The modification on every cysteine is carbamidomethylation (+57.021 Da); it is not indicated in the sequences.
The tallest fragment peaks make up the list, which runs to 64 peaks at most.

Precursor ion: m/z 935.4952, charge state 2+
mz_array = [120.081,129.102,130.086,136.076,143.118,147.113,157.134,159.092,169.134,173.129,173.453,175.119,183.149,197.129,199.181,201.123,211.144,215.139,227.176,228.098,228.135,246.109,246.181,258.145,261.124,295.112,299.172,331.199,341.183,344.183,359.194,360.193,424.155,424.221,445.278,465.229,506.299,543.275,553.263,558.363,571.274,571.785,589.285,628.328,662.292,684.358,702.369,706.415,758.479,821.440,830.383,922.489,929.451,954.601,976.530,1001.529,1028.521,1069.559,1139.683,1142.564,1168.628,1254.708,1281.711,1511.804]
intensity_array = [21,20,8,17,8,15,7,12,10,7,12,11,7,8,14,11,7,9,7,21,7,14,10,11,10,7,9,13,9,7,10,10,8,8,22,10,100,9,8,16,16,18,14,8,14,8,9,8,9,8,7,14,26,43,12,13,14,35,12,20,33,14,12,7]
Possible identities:
  TSGLTEIVFTDSIPYVK (prob. 99%)
Mods: none | Mass error: -0.7 ppm | Measured neutral mass: 1868.976 Da | Order not fixed by the main ion series: T1-G3, T5-E6, S12-I13, P14-Y15
Fragment annotation: imm. F = 120.081, y1-H2O+ = 129.102, y1-NH3+ = 130.086, imm. Y = 136.076, y1+ = 147.113, internal-SI-CO = 173.129, internal-IP-CO = 183.149, internal-LT-H2O = 197.129, internal-SI = 201.123, internal-IP = 211.144, internal-LT = 215.139, b3-H2O+ = 228.098, b3+ = 246.109, y2+ = 246.181, internal-SGL = 258.145, internal-PY = 261.124, a4+ = 331.199, b4-H2O+ = 341.183, internal-LTE = 344.183, b4+ = 359.194, internal-PYV = 360.193, y4+ = 506.299, b6-H2O+ = 571.274, b6+ = 589.285, b7-H2O+ = 684.358, b7+ = 702.369, y6+ = 706.415, y7+ = 821.440, y8+ = 922.489, y9+ = 1069.559, y10+ = 1168.628, y11+ = 1281.711, y13+ = 1511.804

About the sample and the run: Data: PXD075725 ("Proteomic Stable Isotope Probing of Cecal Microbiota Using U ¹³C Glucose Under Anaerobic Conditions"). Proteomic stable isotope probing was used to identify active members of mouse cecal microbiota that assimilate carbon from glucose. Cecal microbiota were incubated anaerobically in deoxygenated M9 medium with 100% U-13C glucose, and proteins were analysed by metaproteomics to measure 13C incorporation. Sample details: organism: mouse cecal microbiota; treatment: 100% U-13C glucose labelling; medium: deoxygenated M9 medium with 0.3 g/L sodium thioglycolate; setting: anaerobic incubation. The digestion used trypsin. The instrument in this experiment was Orbitrap Fusion Lumos; ions were fragmented by HCD.